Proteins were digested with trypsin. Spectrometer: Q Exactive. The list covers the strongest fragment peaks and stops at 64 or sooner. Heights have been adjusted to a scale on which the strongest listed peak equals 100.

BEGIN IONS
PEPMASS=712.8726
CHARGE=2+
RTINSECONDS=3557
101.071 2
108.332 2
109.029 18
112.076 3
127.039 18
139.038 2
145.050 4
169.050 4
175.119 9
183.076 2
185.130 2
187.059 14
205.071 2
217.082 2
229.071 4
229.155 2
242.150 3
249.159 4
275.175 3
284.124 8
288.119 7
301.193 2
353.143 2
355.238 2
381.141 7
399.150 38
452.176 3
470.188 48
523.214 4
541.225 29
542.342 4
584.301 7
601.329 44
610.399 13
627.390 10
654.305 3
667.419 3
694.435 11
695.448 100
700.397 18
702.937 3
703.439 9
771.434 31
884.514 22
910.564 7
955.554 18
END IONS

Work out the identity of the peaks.
175.119 y1, 601.329 y5, 700.397 y6, 771.434 y7, 884.514 y8, 955.554 y9, 183.076 b2, 284.124 b3, 399.150 b4, 470.188 b5, 541.225 b6, 654.305 b7, 584.301 y5-NH3, 381.141 b4-H2O, 452.176 b5-H2O, 523.214 b6-H2O, 185.130 internal-AL, 217.082 internal-TD, 288.119 internal-ATD, 101.071 imm Q

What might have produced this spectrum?
1. (pyro)-QATDAALAVPLSER (0.99)

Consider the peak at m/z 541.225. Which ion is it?
For m/z 541.225, the assignment is b6: the first 6 residues (QATDAA), charge 1+.

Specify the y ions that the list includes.
y1, y5, y6, y7, y8 and y9.

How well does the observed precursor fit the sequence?
The theoretical m/z is 712.8726, which gives an error of 0.0 ppm.

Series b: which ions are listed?
b2, b3, b4, b5, b6 and b7.